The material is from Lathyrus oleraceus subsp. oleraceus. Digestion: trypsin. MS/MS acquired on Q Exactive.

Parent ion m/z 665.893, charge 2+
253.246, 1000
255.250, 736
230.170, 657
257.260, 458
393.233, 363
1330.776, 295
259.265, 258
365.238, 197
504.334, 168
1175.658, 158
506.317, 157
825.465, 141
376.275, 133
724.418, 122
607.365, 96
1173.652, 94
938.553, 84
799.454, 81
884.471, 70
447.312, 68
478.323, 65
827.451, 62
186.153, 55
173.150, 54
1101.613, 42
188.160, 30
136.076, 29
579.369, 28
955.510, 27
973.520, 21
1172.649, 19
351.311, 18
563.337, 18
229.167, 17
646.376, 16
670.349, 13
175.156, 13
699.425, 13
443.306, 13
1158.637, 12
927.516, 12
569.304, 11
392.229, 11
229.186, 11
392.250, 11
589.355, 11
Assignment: [+229.1629]-YLTGYGAK[+229.1629] [99%]
PTMs: a TMT 6/10/11-plex tag on the N-terminus and a TMT 6/10/11-plex tag on K8
Calculated mass: 1329.7698 Da
Explained intensity: 48%
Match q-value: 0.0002
Neutral mass: 1329.771 Da
Residues the ladder does not order: G4-Y5
Assigned peaks: 136.076 = imm. Y, 230.170 = whole tag, 365.238 = a1, 376.275 = y1, 393.233 = b1, 447.312 = y2, 478.323 = a2, 504.334 = y3, 506.317 = b2, 579.369 = a3, 589.355 = b3-H2O, 607.365 = b3, 646.376 = b4-H2O, 724.418 = y5, 799.454 = a5, 825.465 = y6, 827.451 = b5, 884.471 = b6, 927.516 = a7, 938.553 = y7, 955.510 = b7, 1330.776 = precursor